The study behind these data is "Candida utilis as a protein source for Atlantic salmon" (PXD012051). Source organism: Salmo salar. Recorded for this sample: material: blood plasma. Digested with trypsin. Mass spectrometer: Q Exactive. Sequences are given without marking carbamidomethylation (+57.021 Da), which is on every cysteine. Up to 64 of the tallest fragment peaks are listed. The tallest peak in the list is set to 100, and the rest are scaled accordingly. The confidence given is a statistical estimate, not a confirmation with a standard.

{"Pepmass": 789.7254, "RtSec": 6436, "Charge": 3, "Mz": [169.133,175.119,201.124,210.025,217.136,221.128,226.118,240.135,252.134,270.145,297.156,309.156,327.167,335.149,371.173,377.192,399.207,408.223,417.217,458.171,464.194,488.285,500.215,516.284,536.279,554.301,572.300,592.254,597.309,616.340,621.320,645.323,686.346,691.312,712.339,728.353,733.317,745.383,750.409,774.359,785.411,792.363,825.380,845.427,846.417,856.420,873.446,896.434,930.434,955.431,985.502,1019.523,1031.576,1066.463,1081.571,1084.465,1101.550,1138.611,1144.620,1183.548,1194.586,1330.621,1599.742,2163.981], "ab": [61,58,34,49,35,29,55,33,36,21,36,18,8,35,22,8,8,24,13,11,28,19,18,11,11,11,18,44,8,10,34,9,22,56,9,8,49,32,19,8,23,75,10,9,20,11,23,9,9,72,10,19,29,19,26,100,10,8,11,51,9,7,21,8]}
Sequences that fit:
1. ASVQSVPVPATFVEYTVQECR [high, 99%]
Monoisotopic mass: 2366.1576 Da | Error: -1.4 ppm | Bond coverage: 12 of 20 | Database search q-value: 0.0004 | Protein match: Fetuin-B (si:ch211-262h13.5, A0A1S3KKB4) | Organism: Salmo salar | Precursor neutral mass: 2366.154 Da | Stretches of unproven order: A1-V6, P7-V8, P9-T11
Fragment ions: 175.119 -> y1; 201.124 -> int(TV); 240.135 -> b3-H2O; 252.134 -> int(PAT-H2O); 270.145 -> int(PAT); 335.149 -> y2; 464.194 -> y3; 516.284 -> int(PATFV); 554.301 -> b6-H2O; 572.300 -> b6; 592.254 -> y4; 645.323 -> int(PATFVE); 691.312 -> y5; 750.409 -> b8-H2O; 774.359 -> y6-H2O; 792.363 -> y6; 955.431 -> y7; 1066.463 -> y8-H2O; 1084.465 -> y8; 1183.548 -> y9; 1330.621 -> y10; 1599.742 -> y13